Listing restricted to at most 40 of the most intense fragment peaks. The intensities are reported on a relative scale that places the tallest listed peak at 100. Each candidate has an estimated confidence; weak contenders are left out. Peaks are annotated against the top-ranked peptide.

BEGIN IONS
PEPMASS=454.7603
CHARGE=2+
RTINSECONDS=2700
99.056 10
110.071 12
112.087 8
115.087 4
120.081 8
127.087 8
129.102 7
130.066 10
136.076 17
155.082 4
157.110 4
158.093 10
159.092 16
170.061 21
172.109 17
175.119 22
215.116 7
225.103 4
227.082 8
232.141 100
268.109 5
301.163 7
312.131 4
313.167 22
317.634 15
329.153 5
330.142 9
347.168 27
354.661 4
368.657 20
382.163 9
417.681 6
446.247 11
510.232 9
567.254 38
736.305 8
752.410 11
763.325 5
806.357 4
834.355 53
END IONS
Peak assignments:
112.087,immonium R-NH3
120.081,immonium F
136.076,immonium Y
157.110,y1-H2O
158.093,y1-NH3
175.119,y1
446.247,prec-NH3++
752.410,y6
Putative peptide: RPGIYFR
ID confidence: 90%
Lower-ranked matches: none
PTMs: none
Chemical formula: C43H65N13O9
Matched intensity: 16%
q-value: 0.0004
Measured neutral mass: 907.506 Da

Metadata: Organism of origin: Bombyx mori. Recorded for this sample: material: whole animal; time: pupa, day 3 post-pupation; stage: pupa. The proteins were cleaved with trypsin. The instrument in this experiment was Orbitrap Exploris 480; ions were fragmented by HCD.